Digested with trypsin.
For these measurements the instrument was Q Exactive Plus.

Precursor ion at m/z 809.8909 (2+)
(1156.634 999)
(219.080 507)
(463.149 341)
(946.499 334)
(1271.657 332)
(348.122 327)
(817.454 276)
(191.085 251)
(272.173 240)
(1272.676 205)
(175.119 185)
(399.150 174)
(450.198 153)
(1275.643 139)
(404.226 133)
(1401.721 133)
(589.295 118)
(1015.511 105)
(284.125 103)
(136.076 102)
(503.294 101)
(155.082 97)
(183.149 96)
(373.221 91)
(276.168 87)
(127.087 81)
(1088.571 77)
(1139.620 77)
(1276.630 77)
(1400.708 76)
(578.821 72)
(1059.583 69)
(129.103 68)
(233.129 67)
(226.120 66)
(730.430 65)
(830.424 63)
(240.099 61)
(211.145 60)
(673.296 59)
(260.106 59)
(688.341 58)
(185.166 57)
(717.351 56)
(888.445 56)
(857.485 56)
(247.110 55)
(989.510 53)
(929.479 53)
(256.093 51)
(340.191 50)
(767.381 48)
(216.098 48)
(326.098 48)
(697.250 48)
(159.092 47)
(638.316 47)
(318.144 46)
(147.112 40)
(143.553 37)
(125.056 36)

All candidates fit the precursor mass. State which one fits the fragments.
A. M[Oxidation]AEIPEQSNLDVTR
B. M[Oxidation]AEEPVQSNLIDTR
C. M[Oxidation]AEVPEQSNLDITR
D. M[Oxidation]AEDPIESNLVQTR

Pick D, M[Oxidation]AEDPIESNLVQTR. Compare the matched b and y ions: 6 for A, 8 for B, 8 for C and 16 for D.

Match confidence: confident, 98%
Ions assigned: {"b2-CH4SO": 155.082, "y1": 175.119, "internal PI-CO": 183.149, "a2": 191.085, "internal PI": 211.145, "b2": 219.080, "y2": 276.168, "b3-CH4SO": 284.125, "b3": 348.122, "b4-CH4SO": 399.150, "y3": 404.226, "b4": 463.149, "y4": 503.294, "y10²⁺": 578.821, "b6": 673.296, "y6": 730.430, "y7": 817.454, "y8-NH3": 929.479, "y8": 946.499, "y9": 1059.583, "y10-NH3": 1139.620, "y10": 1156.634, "y11": 1271.657, "y12": 1400.708}